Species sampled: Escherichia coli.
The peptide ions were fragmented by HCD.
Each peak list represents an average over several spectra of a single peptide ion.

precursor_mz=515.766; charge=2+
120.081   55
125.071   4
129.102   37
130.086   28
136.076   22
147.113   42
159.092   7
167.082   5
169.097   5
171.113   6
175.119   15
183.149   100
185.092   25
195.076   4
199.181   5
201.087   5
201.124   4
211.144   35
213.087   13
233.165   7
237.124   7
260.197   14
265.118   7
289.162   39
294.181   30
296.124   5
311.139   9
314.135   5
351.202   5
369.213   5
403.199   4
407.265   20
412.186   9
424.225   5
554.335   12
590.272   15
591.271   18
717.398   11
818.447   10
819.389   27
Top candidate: DPTYFLFK
Confidence in the match: 99%
Monoisotopic mass: 1029.5171 Da
From protein: Probable phospholipid transport protein YdbH (ydbH, P52645)
Protein positions: 536-543
Order not fixed by the main ion series: D1-P2
Peak assignments: 120.081 immonium F | 129.102 y1-H2O | 130.086 y1-NH3 | 136.076 immonium Y | 147.113 y1 | 185.092 a2 | 195.076 b2-H2O | 213.087 b2 | 237.124 internal TY-CO | 265.118 internal TY | 294.181 y2 | 296.124 b3-H2O | 311.139 internal YF | 314.135 b3 | 407.265 y3 | 412.186 internal TYF | 424.225 internal YFL | 554.335 y4 | 717.398 y5 | 818.447 y6